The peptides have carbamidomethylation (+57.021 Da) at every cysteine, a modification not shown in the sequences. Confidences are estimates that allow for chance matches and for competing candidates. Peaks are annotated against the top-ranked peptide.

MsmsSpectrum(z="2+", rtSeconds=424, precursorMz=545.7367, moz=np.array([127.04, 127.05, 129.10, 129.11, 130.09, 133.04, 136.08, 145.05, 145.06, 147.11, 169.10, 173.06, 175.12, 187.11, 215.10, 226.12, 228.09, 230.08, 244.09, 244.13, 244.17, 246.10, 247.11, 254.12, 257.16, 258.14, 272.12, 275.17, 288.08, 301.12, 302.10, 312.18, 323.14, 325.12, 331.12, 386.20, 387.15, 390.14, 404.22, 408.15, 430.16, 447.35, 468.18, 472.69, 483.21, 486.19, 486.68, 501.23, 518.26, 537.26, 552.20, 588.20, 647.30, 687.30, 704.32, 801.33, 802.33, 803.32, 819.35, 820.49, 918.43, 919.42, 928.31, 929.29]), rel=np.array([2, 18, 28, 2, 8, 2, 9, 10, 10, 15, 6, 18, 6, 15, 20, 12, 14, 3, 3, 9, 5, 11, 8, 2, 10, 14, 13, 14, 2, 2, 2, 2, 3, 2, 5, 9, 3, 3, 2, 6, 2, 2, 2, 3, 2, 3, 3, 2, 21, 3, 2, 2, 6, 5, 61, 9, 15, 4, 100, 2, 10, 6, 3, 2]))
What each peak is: 819.35 is y7, 704.32 is y6, 129.10 is y1-H2O, 518.26 is y4, 215.10 is DV internal, 173.06 is b2, 147.11 is y1, 802.33 is y7-NH3, 187.11 is DV-CO internal, 275.17 is y2, 258.14 is y2-NH3, 272.12 is b3, 145.06 is a2, 918.43 is y8, 257.16 is y2-H2O, 244.13 is a3, 386.20 is y3-H2O, 130.09 is y1-NH3, 647.30 is y5, 687.30 is y6-NH3, 244.09 is EN internal, 387.15 is b4, 430.16 is GENE internal, 501.23 is y4-NH3, 404.22 is y3, 302.10 is N[Deamidated]GE internal, 254.12 is b3-H2O, 301.12 is GEN internal
Match: GDVN[Deamidated]GENEQK
Confidence in the match: 0.99
Modifications: deamidation on N4 | Mass error: +1.3 ppm | Intensity explained: 70% | Backbone bonds with an ion: 8 of 9 | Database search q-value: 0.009

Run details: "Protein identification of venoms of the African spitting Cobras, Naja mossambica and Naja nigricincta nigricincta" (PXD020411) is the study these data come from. The study's record names Naja mossambica and Naja nigricincta nigricincta. Proteomic identification of the crude venoms of two southern African spitting cobras, Naja mossambica and Naja nigricincta nigricincta. Venoms were analysed after silver-stained or unstained SDS-PAGE with in-gel digestion, after acetonitrile precipitation with in-solution digestion, or without digestion; unstained gel samples were re-run with precursor exclusion lists to increase identifications. Sample conditions: material: venom; extract: unstained SDS-PAGE, in-gel trypsin digestion; method: DDA re-run with precursor exclusion list. enzyme=trypsin.